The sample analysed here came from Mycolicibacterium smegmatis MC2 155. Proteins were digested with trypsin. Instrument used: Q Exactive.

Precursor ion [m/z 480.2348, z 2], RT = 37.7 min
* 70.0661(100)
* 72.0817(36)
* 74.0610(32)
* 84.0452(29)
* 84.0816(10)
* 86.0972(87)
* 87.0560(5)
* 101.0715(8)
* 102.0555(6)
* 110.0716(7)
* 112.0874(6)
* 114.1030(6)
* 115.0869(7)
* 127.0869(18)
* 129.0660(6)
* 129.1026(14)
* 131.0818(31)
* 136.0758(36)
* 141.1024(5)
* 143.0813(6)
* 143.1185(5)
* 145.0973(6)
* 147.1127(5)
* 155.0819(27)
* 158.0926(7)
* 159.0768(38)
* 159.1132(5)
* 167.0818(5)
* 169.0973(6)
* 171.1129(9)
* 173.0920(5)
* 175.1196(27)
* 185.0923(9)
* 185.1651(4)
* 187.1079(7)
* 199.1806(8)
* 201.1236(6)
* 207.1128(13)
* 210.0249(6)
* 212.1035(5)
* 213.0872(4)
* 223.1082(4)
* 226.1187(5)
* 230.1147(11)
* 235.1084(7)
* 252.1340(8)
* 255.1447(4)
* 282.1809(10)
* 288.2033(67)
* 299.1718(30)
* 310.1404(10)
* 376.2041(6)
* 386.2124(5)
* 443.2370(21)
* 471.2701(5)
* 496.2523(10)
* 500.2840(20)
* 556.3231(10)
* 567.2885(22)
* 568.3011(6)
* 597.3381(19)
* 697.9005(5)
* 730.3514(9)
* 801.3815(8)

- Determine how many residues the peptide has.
  A total of 9 residues.

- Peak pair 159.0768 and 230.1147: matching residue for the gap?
  Observed difference: 71.0379. Matching residue: alanine (A). Residue mass: 71.0371.

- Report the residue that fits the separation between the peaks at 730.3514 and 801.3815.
  Gap 71.0301: alanine (A), residue mass 71.0371.

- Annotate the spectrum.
  y1 +R 175.12; y4 +ASY 496.25; y5 +A 567.29; y6 +Y 730.35; y7 +A 801.38; b2 +SA 159.08; b3 +A 230.11; y1-NH3 158.09; b3-H2O 212.10; a2 131.08; immonium R-NH3 112.09; immonium Y 136.08

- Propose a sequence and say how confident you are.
  SAAYAASYR
Probability: 99%
Could also be: nothing close

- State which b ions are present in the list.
  b2 and b3.